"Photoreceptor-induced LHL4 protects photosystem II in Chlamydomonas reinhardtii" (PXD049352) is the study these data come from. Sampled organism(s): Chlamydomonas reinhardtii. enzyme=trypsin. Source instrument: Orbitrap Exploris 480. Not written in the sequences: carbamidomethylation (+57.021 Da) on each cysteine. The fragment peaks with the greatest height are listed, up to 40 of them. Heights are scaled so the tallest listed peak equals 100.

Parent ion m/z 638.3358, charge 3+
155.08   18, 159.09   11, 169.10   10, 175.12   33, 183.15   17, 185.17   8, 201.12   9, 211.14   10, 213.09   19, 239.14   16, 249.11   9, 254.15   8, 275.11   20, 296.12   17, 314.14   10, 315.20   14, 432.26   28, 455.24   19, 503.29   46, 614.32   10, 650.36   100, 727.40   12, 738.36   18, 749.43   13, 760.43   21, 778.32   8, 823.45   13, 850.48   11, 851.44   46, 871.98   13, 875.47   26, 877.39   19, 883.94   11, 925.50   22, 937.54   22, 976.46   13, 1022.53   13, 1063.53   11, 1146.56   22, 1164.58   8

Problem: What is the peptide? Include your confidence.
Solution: FAVHPDALPDTVFASIGR
Estimated confidence: almost certain, 99%

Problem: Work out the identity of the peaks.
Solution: 650.36 is y6; 851.44 is b8; 503.29 is y5; 175.12 is y1; 432.26 is y4; 1146.56 is b11-H2O; 455.24 is b4; 213.09 is internal PD; 738.36 is b7; 183.15 is internal LP-CO; 296.12 is internal PDT-H2O; 749.43 is y7; 850.48 is y8; 211.14 is internal LP; 314.14 is internal PDT; 201.12 is internal TV; 1164.58 is b11

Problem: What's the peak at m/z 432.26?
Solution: m/z 432.26 is due to y4, that is, the last 4 residues (SIGR), charge 1+.

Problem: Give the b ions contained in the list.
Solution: b4, b7, b8 and b11.

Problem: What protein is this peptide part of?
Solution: Uncharacterized protein (CHLRE_09g392430v5, A0A2K3DEA0), residues 244 to 261.